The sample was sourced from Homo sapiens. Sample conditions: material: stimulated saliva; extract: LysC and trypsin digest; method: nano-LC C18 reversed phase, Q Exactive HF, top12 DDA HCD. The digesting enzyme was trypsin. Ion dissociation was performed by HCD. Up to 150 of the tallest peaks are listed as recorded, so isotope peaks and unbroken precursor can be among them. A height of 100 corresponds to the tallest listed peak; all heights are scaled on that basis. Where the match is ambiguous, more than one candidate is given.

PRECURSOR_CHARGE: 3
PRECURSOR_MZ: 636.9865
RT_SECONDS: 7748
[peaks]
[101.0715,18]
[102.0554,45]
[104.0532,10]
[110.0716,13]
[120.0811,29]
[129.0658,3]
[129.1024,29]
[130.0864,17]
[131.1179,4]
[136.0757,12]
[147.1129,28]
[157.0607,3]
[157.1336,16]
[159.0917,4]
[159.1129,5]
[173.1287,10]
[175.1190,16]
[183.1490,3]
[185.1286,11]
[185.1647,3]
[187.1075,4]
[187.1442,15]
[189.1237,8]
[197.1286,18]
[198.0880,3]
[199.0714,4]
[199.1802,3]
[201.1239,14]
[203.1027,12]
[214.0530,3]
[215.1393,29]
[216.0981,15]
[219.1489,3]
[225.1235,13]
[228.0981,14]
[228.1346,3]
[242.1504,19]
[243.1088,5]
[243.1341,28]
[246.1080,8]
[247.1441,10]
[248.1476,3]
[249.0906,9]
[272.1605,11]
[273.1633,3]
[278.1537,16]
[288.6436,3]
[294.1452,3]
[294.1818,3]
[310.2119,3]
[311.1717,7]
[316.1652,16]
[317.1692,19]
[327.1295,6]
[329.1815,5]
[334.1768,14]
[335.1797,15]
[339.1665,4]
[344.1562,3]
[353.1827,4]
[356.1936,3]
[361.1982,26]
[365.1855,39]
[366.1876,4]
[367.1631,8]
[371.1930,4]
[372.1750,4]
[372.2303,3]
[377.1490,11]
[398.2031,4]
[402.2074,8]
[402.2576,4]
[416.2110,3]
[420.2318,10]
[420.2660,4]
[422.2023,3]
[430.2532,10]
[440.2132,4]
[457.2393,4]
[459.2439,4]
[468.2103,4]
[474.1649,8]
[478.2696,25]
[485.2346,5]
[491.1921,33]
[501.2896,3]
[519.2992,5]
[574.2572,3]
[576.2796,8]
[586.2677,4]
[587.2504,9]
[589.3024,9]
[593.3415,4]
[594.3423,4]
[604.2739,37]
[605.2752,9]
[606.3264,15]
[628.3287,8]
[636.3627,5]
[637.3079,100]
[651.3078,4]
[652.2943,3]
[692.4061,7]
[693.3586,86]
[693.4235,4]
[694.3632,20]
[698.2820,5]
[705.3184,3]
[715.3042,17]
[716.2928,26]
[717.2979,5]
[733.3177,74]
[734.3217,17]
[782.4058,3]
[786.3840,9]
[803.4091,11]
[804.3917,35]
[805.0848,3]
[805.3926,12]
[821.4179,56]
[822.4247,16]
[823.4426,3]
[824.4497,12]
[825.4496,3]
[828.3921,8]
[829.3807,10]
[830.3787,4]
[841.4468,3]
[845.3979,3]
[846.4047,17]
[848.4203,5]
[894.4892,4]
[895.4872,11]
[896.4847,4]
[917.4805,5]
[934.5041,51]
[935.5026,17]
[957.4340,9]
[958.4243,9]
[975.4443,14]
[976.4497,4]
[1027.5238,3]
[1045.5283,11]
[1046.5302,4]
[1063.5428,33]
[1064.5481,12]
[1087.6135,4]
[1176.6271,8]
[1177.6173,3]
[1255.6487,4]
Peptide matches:
1. TM(ox)QNLEIELQSQLSMK [90%]
Modified residues: oxidation on M2
Molecular formula: C79H137N21O29S2
Calculated monoisotopic mass: 1907.9332 Da
Error: +2.3 ppm
Share of listed intensity explained: 65%
Bond coverage: 14 of 15
Ion assignments:
* 101.0715 = Imm-Q
* 102.0554 = Imm-E
* 104.0532 = Imm-M
* 129.1024 = y1-H2O
* 130.0864 = y1-NH3
* 147.1129 = y1
* 173.1287 = internal-LS-CO
* 198.0880 = internal-QS-H2O
* 201.1239 = internal-LS
* 215.1393 = internal-LE-CO
* 216.0981 = internal-QS
* 225.1235 = internal-LE-H2O
* 228.1346 = internal-NL
* 242.1504 = internal-LQ
* 243.1088 = internal-QN
* 243.1341 = internal-LE
* 249.0906 = b2
* 278.1537 = y2
* 311.1717 = internal-LQS-H2O
* 329.1815 = internal-LQS
* 344.1562 = internal-QSQ
* 353.1827 = internal-ELQ-H2O
* 356.1936 = internal-QNL
* 365.1855 = y3
* 366.1876 = y3 isotope
* 371.1930 = internal-ELQ
* 372.1750 = internal-EIE
* 377.1490 = b3
* 402.2074 = y7-H2O++
* 416.2110 = internal-SQLS
* 457.2393 = internal-LQSQ
* 459.2439 = y8-NH3++
* 474.1649 = b4-NH3
* 478.2696 = y4
* 485.2346 = internal-QNLE
* 491.1921 = b4
* 576.2796 = a5
* 586.2677 = b5-H2O
* 587.2504 = b5-NH3
* 589.3024 = y5-NH3
* 604.2739 = b5
* 605.2752 = b5 isotope
* 606.3264 = y5
* 693.3586 = y6
* 694.3632 = y6 isotope
* 705.3184 = a6
* 715.3042 = b6-H2O
* 716.2928 = b6-NH3
* 717.2979 = b6-NH3 isotope
* 733.3177 = b6
* 734.3217 = b6 isotope
* 782.4058 = b7-CH4SO
* 803.4091 = y7-H2O
* 804.3917 = y7-NH3
* 805.3926 = y7-NH3 isotope
* 821.4179 = y7
* 822.4247 = y7 isotope
* 828.3921 = b7-H2O
* 829.3807 = b7-NH3
* 830.3787 = b7-NH3 isotope
* 846.4047 = b7
* 917.4805 = y8-NH3
* 934.5041 = y8
* 935.5026 = y8 isotope
* 957.4340 = b8-H2O
* 958.4243 = b8-NH3
* 975.4443 = b8
* 976.4497 = b8 isotope
* 1045.5283 = y9-H2O
* 1046.5302 = y9-H2O isotope
* 1063.5428 = y9
* 1064.5481 = y9 isotope
* 1176.6271 = y10